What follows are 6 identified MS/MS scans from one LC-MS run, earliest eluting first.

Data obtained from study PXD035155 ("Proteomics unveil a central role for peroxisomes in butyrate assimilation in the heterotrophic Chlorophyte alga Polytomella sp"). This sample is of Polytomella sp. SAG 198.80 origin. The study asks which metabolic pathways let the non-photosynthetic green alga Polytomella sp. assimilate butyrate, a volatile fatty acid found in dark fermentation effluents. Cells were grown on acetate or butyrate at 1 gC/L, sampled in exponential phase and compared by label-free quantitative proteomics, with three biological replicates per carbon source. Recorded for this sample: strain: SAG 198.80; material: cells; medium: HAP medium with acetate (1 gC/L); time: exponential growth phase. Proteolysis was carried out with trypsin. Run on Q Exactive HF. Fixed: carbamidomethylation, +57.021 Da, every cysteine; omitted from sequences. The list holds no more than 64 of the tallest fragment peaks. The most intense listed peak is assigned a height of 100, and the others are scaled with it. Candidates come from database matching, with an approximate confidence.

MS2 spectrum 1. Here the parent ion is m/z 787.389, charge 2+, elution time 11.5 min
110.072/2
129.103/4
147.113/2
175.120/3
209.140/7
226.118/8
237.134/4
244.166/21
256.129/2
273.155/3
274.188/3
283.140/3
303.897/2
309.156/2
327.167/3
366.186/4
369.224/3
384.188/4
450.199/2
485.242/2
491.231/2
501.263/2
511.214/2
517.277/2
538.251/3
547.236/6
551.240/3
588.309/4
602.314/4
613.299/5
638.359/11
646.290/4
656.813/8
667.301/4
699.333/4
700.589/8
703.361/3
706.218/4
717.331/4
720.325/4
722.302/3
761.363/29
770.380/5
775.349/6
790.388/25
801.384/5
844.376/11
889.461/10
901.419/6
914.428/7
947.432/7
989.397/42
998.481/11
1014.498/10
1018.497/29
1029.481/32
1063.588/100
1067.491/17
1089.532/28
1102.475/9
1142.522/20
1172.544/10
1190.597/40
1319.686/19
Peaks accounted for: y12 1190.597 | y10 1018.497 | y11 1089.532 | y8 790.388 | y2 244.166 | y9 889.461 | b7-18 667.301 | y6 602.314 | y1-18 129.103 | b4 384.188 | y7 703.361 | PQT internal 327.167 | GPQ internal 283.140 | y5 501.263 | PQT-18 internal 309.156 | b5 485.242 | b3 256.129 | y1 147.113
Possible sequences:
#1 TGPQTAEVSTTAADPK (prob. 99%)
PTMs: none
Bond coverage: 11 of 15

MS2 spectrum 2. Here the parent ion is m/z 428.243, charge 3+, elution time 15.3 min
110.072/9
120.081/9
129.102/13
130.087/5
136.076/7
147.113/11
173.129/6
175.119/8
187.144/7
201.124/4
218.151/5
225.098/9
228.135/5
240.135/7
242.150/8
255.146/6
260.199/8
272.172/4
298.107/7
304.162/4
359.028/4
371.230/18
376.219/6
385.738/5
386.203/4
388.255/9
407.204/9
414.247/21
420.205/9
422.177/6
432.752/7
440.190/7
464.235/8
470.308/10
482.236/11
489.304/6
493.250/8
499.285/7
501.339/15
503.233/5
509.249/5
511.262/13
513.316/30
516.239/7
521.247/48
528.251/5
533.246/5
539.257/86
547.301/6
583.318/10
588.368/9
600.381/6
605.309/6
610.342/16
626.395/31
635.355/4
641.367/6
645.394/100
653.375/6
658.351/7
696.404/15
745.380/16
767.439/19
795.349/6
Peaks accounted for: y6 645.394 | b6 539.257 | b6-18 521.247 | y3-17 371.230 | y4 501.339 | y1-18 129.102 | a6 511.262 | b5 482.236 | y1 147.113 | y3 388.255 | imm H 110.072 | y5 588.368 | b2 225.098 | b4-18 407.204 | IQ internal 242.150 | y2 260.199 | VT-28 internal 173.129 | y1-17 130.087 | GSIQ internal 386.203 | VT internal 201.124
Possible sequences:
#1 HSVTGGVGSIQLK (prob. 99%)
PTMs: none
Bond coverage: 9 of 12

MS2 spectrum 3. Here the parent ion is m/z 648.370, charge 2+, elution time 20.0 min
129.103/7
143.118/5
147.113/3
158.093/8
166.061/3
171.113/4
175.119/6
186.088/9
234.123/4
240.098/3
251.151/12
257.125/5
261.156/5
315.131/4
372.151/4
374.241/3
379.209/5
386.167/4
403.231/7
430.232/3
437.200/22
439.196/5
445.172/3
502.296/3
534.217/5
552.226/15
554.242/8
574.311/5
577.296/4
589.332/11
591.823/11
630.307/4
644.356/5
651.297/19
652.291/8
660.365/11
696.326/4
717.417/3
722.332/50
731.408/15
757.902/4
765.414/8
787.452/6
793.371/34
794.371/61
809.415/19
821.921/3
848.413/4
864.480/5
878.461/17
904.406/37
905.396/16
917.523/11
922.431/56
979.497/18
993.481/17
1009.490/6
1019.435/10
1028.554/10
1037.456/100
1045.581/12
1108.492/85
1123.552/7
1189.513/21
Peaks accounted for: b7 809.415 | y9 1045.581 | b2 251.151 | y10^2+ 591.823 | y8 917.523 | y9-17 1028.554 | y1-18 129.103 | y2 261.156 | b3 379.209 | y6 717.417 | y1 147.113 | y3 374.241
Possible sequences:
#1 IHQSITEILNK (prob. 90%)
PTMs: none
Bond coverage: 8 of 10

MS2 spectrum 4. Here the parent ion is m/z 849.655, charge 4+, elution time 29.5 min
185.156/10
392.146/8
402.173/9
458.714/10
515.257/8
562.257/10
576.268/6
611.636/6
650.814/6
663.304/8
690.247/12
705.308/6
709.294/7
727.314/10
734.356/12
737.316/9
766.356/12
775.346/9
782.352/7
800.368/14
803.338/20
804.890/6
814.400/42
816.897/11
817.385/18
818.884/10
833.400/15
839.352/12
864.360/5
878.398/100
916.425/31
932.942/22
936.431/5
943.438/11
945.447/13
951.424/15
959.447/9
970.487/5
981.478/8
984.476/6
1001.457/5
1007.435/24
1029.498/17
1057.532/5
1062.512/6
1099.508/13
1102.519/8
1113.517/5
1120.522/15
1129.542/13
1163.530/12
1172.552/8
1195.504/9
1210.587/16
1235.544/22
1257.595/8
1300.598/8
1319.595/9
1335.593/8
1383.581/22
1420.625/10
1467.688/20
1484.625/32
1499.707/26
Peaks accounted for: b8 916.425 | b15 1499.707 | b18^2+ 932.942 | b7 803.338 | b9 1029.498 | y8-64 800.368 | y11-64 1099.508 | y11 1163.530 | b6 690.247 | y15^2+ 766.356 | b16^2+ 818.884 | y7 727.314 | b8^2+ 458.714 | y9-18 959.447 | b7^2+ 402.173 | a7 775.346 | b25-18^2+ 1257.595 | b23-18^2+ 1172.552 | b19^2+ 981.478 | y7-64 663.304 | b12 1300.598 | b9^2+ 515.257 | y7-18 709.294 | b12^2+ 650.814 | y8 864.360
Possible sequences:
#1 ANHDDHLIIVGDAAGHIDPLTGEGIHTAM(+15.99)M(+15.99)GGK (prob. 90%)
PTMs: oxidation on M29 and oxidation on M30
Bond coverage: 12 of 32

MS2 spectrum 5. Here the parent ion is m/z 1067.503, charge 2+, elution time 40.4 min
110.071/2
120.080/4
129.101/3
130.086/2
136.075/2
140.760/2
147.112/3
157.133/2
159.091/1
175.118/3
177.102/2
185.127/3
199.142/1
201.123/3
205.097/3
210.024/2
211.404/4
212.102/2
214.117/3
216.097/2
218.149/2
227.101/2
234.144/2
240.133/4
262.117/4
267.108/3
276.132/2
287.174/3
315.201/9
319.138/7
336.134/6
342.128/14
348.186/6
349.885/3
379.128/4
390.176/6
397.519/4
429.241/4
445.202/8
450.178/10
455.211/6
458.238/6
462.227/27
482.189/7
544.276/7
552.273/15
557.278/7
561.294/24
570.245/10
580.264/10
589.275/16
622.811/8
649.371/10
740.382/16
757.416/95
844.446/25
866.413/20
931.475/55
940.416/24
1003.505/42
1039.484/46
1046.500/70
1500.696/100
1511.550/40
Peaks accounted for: y14 1500.696 | y7 757.416 | y10 1046.500 | y9 931.475 | y4 462.227 | y8 844.446 | y5 561.294 | y7-17 740.382 | PED internal 342.128 | MGFN internal 450.178 | y4-17 445.202 | GFN internal 319.138 | y5-17 544.276 | y3 348.186 | MGF internal 336.134 | PEDI internal 455.211 | imm F 120.080 | FN internal 262.117 | b2 185.127 | VN internal 214.117 | GF internal 205.097 | y1 147.112 | y1-18 129.101 | NP internal 212.102 | a2 157.133 | y2 234.144 | PE internal 227.101 | GF-28 internal 177.102 | y1-17 130.086 | VV internal 199.142
Possible sequences:
#1 ALMGFNPEDIDSSPVVNNSK (prob. 99%)
PTMs: none
Bond coverage: 11 of 19

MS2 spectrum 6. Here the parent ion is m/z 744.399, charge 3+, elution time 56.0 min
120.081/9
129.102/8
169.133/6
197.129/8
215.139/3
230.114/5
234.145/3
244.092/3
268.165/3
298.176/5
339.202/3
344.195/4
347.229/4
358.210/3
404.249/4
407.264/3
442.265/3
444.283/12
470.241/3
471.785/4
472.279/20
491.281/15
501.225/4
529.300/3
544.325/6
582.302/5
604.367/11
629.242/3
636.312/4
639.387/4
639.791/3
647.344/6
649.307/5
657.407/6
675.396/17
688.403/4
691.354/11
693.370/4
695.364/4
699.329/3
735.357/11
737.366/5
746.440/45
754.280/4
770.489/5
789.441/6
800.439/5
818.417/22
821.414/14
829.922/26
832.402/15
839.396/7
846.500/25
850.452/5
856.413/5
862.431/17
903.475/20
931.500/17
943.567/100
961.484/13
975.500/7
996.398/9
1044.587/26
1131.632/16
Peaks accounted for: y14^2+ 829.922 | y15^2+ 903.475 | y14-17^2+ 821.414 | imm F 120.081 | y1-18 129.102 | y4 544.325 | y5 657.407 | y6 770.489 | y3 407.264
Possible sequences:
#1 KTPVFPGDSEFQQLLHIFK (prob. 90%)
PTMs: none
Bond coverage: 6 of 18